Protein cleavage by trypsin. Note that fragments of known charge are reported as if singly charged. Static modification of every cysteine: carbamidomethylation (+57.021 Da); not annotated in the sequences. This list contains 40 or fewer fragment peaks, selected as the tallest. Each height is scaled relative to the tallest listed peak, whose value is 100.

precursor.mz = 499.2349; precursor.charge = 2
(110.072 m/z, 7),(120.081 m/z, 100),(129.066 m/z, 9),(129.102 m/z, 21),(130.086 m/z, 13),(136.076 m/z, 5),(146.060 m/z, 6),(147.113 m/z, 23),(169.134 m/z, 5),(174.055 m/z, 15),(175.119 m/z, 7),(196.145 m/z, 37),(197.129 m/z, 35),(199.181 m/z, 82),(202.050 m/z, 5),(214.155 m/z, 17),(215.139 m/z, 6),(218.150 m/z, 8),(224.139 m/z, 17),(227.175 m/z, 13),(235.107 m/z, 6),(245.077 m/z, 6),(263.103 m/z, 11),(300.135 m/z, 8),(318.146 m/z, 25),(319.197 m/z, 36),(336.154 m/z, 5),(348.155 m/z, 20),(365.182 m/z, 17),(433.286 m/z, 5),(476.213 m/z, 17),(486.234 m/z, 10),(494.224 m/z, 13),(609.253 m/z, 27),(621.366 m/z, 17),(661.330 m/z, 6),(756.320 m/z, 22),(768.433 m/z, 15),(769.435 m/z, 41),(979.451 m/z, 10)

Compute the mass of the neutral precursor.
Mass (neutral) 996.455 Da, computed as (m/z − 1.00728) × 2.

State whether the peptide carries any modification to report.
Yes. On the peptide: dioxidation on W6.

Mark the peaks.
- 147.113: y1
- 365.182: y2
- 494.224: y3
- 609.253: y4
- 756.320: y5
- 129.102: y1-H2O
- 130.086: y1-NH3
- 348.155: y2-NH3
- 476.213: y3-H2O
- 224.139: b2-H2O
- 486.234: b4-H2O
- 214.155: a2
- 120.081: imm. F

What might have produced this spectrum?
QLFDEW[+31.9898]K
P(correct): 90%
Competing matches: none found

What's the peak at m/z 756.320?
It is y5 at m/z 756.320: the last 5 residues (FDEWK), charge 1+.

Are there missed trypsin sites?
Missed cleavages: none.

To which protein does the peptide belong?
Aspartate aminotransferase (LOC118263189, A0A9R0EFN9, Spodoptera frugiperda), residues 308 to 314.

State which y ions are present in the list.
y1, y2, y3, y4 and y5.